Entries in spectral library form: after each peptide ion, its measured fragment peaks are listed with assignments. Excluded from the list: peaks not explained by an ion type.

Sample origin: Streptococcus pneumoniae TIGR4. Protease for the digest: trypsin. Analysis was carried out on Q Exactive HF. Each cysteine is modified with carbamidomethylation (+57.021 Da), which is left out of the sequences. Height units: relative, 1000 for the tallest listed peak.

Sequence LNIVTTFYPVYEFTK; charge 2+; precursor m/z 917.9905
- 228.134;1000 [b2]
- 883.456;298 [y7]
- 341.219;218 [b3]
- 687.342;137 [y5]
- 211.107;136 [b2-NH3]
- 200.141;124 [a2]
- 1046.531;120 [y8]
- 1395.676;98 [y11]
- 395.230;83 [y3]
- 136.077;79 [imm Y]
- 1294.633;67 [y10]
- 360.192;66 [int. YPV]
- 507.260;59 [int. FYPV]
Probability correct: 90%

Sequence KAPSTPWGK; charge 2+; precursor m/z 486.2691
- 129.102;1000 [y1-H2O]
- 84.081;556 [imm K-NH3]
- 70.066;166 [imm P]
- 386.702;158 [y7^2+]
- 204.133;119 [y2]
- 772.393;108 [y7]
- 200.138;98 [b2]
- 390.213;94 [y3]
- 675.357;67 [y6]
- 588.310;61 [y5]
- 286.143;60 [y5-NH3^2+]
- 183.113;57 [b2-NH3]
- 182.129;55 [b2-H2O]
- 101.107;52 [a1]
- 147.113;51 [y1]
- 570.295;37 [y5-H2O]
- 341.158;31 [int. PWG]
- 285.657;30 [y5-H2O^2+]
- 186.123;21 [y2-H2O]
- 843.449;20 [y8]
Probability correct: 99%

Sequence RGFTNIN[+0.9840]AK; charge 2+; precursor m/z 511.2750
- 218.150;1000 [y2]
- 147.114;634 [y1]
- 129.102;591 [y1-H2O]
- 804.402;417 [b7]
- 576.289;416 [b5]
- 84.082;410 [imm K-NH3]
- 130.088;381 [y1-NH3]
- 86.097;332 [imm L/I]
- 333.177;248 [y3]
- 200.140;124 [y2-H2O]
- 462.247;101 [b4]
- 502.273;69 [prec-H2O^2+]
- 559.263;64 [b5-NH3]
- 502.768;61 [prec-NH3^2+]
- 361.200;53 [b3]
- 315.168;53 [y3-H2O]
- 787.369;53 [b7-NH3]
- 201.124;51 [y2-NH3]
- 808.424;45 [y7]
- 87.055;42 [imm N]
- 131.090;35 [y1-NH3 isotope]
- 316.153;33 [y3-NH3]
- 229.119;33 [int. IN[+0.9840]]
- 444.237;26 [b4-H2O]
- 197.103;22 [b2-NH3]
- 112.087;21 [imm R-NH3]
- 101.108;21 [imm K]
- 74.060;20 [imm T]
- 222.623;17 [b4-H2O^2+]
Probability correct: 99%